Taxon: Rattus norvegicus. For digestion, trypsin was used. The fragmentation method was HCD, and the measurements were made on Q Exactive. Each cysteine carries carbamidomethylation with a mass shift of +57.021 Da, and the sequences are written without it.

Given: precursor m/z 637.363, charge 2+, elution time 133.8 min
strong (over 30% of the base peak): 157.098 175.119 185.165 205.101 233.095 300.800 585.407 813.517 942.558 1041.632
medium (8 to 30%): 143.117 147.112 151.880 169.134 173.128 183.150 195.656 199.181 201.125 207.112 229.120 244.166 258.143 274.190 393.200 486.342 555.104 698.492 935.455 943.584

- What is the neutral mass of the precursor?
  1272.711 Da = 2 × (m/z − 1.00728).

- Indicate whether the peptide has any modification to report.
  No, there is none to report.

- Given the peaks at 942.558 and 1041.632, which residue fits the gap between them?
  The match is valine (V): gap 99.074, residue mass 99.068.

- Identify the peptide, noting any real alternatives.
  TMVEDLVVLVR
Est. probability: 0.99

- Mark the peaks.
    175.119 y1
  201.125 internal-VE-CO
  205.101 a2
  229.120 internal-VE
  233.095 b2
  274.190 y2
  486.342 y4
  585.407 y5
  698.492 y6
  813.517 y7
  942.558 y8
  1041.632 y9

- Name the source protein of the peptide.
  Complement component C8 beta chain (C8b, P55314), residues 417 to 427.

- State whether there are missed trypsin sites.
  No missed sites.

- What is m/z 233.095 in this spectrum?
  The peak at m/z 233.095 comes from b2, that is, the first 2 residues (TM), charge 1+.